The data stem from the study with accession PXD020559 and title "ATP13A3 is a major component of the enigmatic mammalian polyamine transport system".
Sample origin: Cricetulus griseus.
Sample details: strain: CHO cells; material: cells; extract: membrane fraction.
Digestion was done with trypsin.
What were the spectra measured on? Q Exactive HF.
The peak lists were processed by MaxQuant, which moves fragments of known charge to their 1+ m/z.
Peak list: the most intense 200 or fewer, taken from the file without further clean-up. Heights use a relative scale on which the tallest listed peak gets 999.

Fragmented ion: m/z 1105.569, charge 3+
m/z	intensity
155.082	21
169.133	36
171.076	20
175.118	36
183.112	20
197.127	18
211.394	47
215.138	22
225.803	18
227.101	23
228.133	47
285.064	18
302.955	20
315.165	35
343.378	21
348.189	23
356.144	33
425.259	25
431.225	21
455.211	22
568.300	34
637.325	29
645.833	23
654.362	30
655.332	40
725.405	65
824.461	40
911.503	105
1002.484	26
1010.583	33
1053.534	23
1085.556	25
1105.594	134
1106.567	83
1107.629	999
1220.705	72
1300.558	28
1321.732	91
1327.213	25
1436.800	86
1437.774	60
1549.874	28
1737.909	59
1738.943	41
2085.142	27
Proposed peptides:
1) LNSC(+57.02)TSPEEVLSFISTLDTLPVSVASAALHR	0.99
Modifications: carbamidomethylation on C4 | Molecular formula: C144H236N38O49S | Explained intensity: 73% | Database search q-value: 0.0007 | Protein match: FAST kinase domain-containing protein 3, mitochondrial isoform X1 (Fastkd3, A0A9J7FDK9) | Position in protein: 107-137 | Species: Cricetulus griseus | Observed mass: 3313.685 Da | Order taken from the database: L1-N2, C4-L11, S12-I14, S15-T16, S26-A28, L29-H30
Explained peaks: 169.133 [int. PV-CO]; 175.118 [y1]; 197.127 [int. PV]; 215.138 [int. TL]; 227.101 [int. PE]; 228.133 [b2]; 315.165 [b3]; 348.189 [int. LSF]; 356.144 [int. PEE]; 425.259 [y3]; 455.211 [int. PEEV]; 654.362 [y6]; 725.405 [y7]; 824.461 [y8]; 911.503 [y9]; 1010.583 [y10]; 1107.629 [y11]; 1220.705 [y12]; 1300.558 [b12-NH3]; 1321.732 [y13]; 1436.800 [y14]; 1549.874 [y15]; 1737.909 [y17]; 2085.142 [y20]